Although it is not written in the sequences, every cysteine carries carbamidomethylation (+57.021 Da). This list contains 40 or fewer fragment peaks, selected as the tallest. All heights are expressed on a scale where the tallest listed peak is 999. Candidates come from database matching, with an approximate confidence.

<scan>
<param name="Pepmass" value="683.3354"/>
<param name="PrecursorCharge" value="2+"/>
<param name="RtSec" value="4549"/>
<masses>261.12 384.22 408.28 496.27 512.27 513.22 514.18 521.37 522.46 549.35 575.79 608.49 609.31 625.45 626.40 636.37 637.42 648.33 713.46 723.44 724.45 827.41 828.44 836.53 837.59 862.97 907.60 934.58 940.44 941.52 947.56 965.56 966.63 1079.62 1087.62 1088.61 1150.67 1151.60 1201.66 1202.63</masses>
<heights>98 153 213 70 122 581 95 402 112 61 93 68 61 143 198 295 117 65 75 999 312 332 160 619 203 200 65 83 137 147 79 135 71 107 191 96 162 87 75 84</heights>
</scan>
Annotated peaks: 723.44 is y6, 836.53 is y7, 513.22 is b5-NH3, 521.37 is y4, 827.41 is b8-H2O, 724.45 is y6 iso1, 636.37 is y5, 408.28 is y3, 837.59 is y7 iso1, 626.40 is b6-NH3, 1087.62 is b10-H2O, 1150.67 is y10, 384.22 is b4-NH3, 941.52 is b9-NH3, 625.45 is b6-H2O, 940.44 is b9-H2O, 965.56 is y8, 512.27 is b5-H2O, 637.42 is y5 iso1, 522.46 is y4 iso1, 1079.62 is y9, 261.12 is y2, 1088.61 is b10-H2O iso1, 514.18 is b5-NH3 iso1, 575.79 is y10++, 1151.60 is y10 iso1, 1202.63 is b11-NH3, 947.56 is y8-H2O, 713.46 is b7-NH3, 1201.66 is b11-H2O, 966.63 is y8 iso1
Call: QSANELSDLFNK, 99%
Elemental formula: C58H92N16O22
Monoisotopic mass: 1364.6572 Da
Error: -0.7 ppm
Intensity explained: 89%
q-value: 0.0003
Species: Mesomycoplasma hyopneumoniae

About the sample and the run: The study's record names Mesomycoplasma hyopneumoniae 232 and Mycoplasma feriruminatoris. Washed cell pellets lysed in urea or SDS (FASP) buffer, reduced, alkylated, digested with Lys-C then trypsin, C18 desalted; nanoLC C18 120 min gradient on LTQ-Orbitrap Velos Pro, positive DDA top-20 CID. Sample details: strain: 232; material: cells; medium: Hayflick medium without glucose with 0.5% sodium pyruvate; time: 48 h growth. Enzymatic digestion was performed using trypsin. Instrument and fragmentation method: LTQ Orbitrap Velos, CID. Low-resolution MS/MS; allow 0.5 m/z on fragment masses.